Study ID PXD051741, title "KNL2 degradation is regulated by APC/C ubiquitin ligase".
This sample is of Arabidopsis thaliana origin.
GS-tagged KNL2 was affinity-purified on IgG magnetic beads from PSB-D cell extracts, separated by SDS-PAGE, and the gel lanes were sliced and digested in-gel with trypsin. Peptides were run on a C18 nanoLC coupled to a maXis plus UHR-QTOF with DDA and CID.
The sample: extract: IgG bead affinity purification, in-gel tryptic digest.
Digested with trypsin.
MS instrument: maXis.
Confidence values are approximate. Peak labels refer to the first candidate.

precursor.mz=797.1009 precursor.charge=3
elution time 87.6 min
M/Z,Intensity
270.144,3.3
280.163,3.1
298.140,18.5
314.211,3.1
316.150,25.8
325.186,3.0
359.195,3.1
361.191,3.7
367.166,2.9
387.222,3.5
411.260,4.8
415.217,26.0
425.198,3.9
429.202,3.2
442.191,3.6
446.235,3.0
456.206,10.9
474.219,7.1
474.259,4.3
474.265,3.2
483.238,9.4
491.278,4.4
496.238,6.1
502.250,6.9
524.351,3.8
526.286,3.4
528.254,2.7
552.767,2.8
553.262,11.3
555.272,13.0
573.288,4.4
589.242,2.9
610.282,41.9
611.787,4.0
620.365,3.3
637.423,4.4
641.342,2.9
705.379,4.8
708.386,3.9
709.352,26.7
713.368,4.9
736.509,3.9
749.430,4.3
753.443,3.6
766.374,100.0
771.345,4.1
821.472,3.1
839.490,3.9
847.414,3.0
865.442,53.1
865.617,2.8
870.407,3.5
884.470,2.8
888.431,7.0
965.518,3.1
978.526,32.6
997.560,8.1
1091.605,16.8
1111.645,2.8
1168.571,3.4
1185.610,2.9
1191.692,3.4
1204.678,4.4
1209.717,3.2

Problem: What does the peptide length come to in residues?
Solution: 24 amino acid residues.

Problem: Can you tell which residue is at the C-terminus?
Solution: Lysine, i.e. K.

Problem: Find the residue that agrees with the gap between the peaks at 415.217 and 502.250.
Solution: Gap 87.033: serine (S), residue mass 87.032.

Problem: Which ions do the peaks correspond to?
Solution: b3-H2O at 298.140, b3 at 316.150, a4 at 387.222, int(LPLS) at 411.260, b4 at 415.217, y3 at 425.198, a5 at 474.259, y4 at 496.238, b5 at 502.250, y5 at 553.262, b6-H2O at 555.272, b6 at 573.288, y6 at 610.282, int(PLSILI) at 637.423, y7 at 709.352, y8 at 766.374, y9 at 865.442, b9 at 888.431, y10 at 978.526, y11 at 1091.605, b12 at 1185.610

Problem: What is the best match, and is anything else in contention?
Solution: DSIVSASDLPLSILIVGVGGADYK
Reliability: 99%

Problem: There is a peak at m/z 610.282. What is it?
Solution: The m/z 610.282 peak is y6, meaning the last 6 residues (GGADYK), charge 1+.